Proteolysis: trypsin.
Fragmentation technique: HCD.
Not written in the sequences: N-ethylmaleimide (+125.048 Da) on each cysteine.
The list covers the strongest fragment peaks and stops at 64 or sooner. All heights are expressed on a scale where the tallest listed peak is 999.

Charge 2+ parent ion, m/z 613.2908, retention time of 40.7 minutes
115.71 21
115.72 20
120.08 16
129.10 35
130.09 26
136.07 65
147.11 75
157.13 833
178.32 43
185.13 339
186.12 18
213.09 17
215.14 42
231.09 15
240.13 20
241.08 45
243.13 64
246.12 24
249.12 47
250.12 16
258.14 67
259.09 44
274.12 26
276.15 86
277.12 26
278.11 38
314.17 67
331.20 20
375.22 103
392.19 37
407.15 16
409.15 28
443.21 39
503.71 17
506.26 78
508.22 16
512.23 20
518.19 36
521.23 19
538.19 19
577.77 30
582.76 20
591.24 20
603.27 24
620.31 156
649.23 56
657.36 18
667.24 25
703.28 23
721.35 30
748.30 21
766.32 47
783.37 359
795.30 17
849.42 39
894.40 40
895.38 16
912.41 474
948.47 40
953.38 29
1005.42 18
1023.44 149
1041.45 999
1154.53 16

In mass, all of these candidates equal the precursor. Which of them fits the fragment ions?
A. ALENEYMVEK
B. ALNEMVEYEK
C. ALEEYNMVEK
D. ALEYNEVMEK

C, peptide ALEEYNMVEK.

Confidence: almost certain, 99%
Fragment assignments: 129.10 (y1-H2O) | 130.09 (y1-NH3) | 136.07 (Imm-Y) | 147.11 (y1) | 157.13 (a2) | 185.13 (b2) | 215.14 (internal LE-CO) | 241.08 (internal EE-H2O) | 243.13 (internal LE) | 258.14 (y2-H2O) | 259.09 (internal EE) | 276.15 (y2) | 278.11 (internal YN) | 314.17 (b3) | 375.22 (y3) | 392.19 (y6++) | 407.15 (internal EYN) | 409.15 (internal YNM) | 443.21 (b4) | 506.26 (y4) | 508.22 (internal YNMV) | 512.23 (y8-H2O++) | 521.23 (y8++) | 538.19 (internal EYNM) | 577.77 (y9++) | 603.27 (y5-NH3) | 620.31 (y5) | 783.37 (y6) | 894.40 (y7-H2O) | 895.38 (y7-NH3) | 912.41 (y7) | 1023.44 (y8-H2O) | 1041.45 (y8) | 1154.53 (y9)